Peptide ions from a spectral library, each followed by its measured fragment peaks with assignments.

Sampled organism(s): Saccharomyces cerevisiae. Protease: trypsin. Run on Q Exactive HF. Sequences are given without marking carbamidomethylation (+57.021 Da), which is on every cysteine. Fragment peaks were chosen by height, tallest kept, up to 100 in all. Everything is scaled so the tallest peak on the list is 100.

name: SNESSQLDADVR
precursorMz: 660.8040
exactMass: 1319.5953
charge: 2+
mz: [95.1391,101.0712,102.0551,108.1230,110.0714,115.0504,120.0809,129.1023,136.0757,142.0975,147.1129,153.1357,157.0607,162.3700,167.0451,171.0760,173.0920,175.1188,183.1493,184.0719,185.0555,189.0874,197.1283,199.0710,201.1233,202.0821,209.1034,213.1598,213.7499,226.0822,229.1177,237.1228,244.0919,246.6615,249.1590,257.1607,260.1967,267.1089,268.0926,274.1870,277.1544,285.1188,295.1037,296.0876,300.1548,303.1297,312.1554,313.1136,314.0981,329.1456,337.1163,338.1825,355.1257,361.2445,365.1093,383.1914,401.2022,414.2683,420.1077,424.1475,432.2821,442.2302,452.1438,460.2521,468.2779,496.2781,523.6353,575.2788,602.3260,688.3641,799.3938,816.4196,842.9799,903.4532,990.4857,1101.5151,1130.3254,1294.7491]
intensity: [2,3,3,2,9,8,2,11,9,2,13,1,16,1,3,2,3,31,2,2,20,1,3,3,8,40,2,7,8,6,15,2,2,2,2,6,8,2,2,100,2,2,2,3,8,2,2,3,13,13,1,2,2,7,2,19,7,2,1,1,2,3,2,16,1,2,1,12,7,16,6,7,2,16,10,2,2,2]
assignment: [null,"imm Q","imm E",null,null,null,null,null,null,null,null,null,null,null,null,null,null,"y1",null,"b2-H2O","b2-NH3",null,null,null,"LD-CO internal","b2",null,null,null,"NE-H2O internal","LD internal",null,"NE internal",null,null,"y2-NH3",null,null,null,"y2",null,null,null,null,"LDA internal","a3",null,"b3-H2O","b3-NH3",null,null,null,null,null,null,null,null,null,null,null,null,null,null,"y4",null,null,null,"y5",null,"y6","y7-NH3","y7",null,"y8","y9","y10-H2O",null,null]
Match confidence: 99%